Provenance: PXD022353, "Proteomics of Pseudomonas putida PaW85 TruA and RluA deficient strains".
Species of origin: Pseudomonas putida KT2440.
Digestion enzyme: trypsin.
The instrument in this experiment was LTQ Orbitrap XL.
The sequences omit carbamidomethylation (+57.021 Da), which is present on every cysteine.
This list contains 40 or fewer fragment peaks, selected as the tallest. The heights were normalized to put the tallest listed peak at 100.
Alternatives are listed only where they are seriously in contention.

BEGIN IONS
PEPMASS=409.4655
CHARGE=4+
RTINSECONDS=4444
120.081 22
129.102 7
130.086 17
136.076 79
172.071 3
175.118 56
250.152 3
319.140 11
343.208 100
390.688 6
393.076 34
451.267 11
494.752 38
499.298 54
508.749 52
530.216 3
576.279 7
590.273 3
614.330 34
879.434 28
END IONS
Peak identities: 175.118: y1 +R, 343.208: y3 +PA, 530.216: b4, 390.688: b6++ +IH, 879.434: b7 +V, 508.749: b8++ +H, 590.273: b9++ +Y, 136.076: immonium Y
Suggested sequence: ERDEIHVHYLPAR
Match probability: 99%
Molecular formula: C72H111N23O21
Monoisotopic mass: 1633.8325 Da
Intensity explained: 58%
From protein: OLD protein-like TOPRIM domain-containing protein (PP_3680, Q88GP0)
Residues: 179-191
Taxon: Pseudomonas putida
Neutral mass: 1633.833 Da